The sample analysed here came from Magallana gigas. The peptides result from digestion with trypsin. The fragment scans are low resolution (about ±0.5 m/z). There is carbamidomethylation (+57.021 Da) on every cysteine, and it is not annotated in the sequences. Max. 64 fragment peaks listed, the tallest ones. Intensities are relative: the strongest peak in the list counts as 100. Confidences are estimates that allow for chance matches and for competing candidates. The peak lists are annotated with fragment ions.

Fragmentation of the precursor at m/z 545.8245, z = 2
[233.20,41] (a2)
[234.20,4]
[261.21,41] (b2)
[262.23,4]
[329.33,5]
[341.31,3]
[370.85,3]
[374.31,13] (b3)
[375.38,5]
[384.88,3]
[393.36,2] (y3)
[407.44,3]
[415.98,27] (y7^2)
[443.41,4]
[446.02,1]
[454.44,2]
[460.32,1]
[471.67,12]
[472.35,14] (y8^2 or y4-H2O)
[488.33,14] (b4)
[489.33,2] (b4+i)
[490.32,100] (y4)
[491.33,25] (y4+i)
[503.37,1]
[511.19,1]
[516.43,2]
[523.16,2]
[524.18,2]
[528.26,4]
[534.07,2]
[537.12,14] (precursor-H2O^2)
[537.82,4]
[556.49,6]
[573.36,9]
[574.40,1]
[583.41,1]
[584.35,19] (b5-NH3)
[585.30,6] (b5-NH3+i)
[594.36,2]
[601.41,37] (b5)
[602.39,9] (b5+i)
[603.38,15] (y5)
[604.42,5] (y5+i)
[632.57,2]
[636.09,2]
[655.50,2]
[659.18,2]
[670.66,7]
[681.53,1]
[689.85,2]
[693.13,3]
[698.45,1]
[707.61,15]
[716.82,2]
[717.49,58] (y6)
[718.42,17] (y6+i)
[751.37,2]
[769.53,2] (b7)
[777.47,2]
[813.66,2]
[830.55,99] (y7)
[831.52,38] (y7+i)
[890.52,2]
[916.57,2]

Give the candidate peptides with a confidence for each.
FIINLPAFR
Probability: 99%
Lower-ranked matches: nothing close

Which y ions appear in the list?
y3, y4, y5, y6 and y7.